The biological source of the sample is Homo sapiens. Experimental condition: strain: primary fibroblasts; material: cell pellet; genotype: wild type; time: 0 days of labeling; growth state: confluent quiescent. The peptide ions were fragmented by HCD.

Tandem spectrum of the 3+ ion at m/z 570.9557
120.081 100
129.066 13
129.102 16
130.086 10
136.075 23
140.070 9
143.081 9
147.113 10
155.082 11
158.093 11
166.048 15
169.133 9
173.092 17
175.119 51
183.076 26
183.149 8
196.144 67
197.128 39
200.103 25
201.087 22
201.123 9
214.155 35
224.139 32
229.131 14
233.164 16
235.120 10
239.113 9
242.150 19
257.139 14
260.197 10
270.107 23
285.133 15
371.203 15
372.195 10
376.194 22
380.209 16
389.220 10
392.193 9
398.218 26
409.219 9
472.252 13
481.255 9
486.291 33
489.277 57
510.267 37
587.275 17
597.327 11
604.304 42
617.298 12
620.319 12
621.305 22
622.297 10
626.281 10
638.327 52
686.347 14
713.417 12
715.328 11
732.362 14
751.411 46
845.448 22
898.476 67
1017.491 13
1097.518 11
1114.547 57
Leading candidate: AQLFHPGDLQDLSNR
ID confidence: 0.99
Other contenders: n/a
Formula: C74H115N23O24
Precursor error: -1.9 ppm
Matched intensity: 40%
Bond coverage: 9 of 14
Source protein: LIM domain only protein 7 (LMO7, Q8WWI1)
Neutral mass: 1709.845 Da
Order not fixed by the main ion series: A1-Q2, L3-H5, G7-D8, S13-N14
Peak identities: immonium F 120.081; y1-NH3 158.093; y1 175.119; b2-NH3 183.076; b2 200.103; internal PGD 270.107; y3 376.194; internal QLF 389.220; internal LFH 398.218; y4-NH3 472.252; y4 489.277; y5-NH3 587.275; y5 604.304; y11-H2O(2+) 617.298; internal PGDLQD 626.281; y6 732.362; y7 845.448; y9 1017.491; y10-NH3 1097.518; y10 1114.547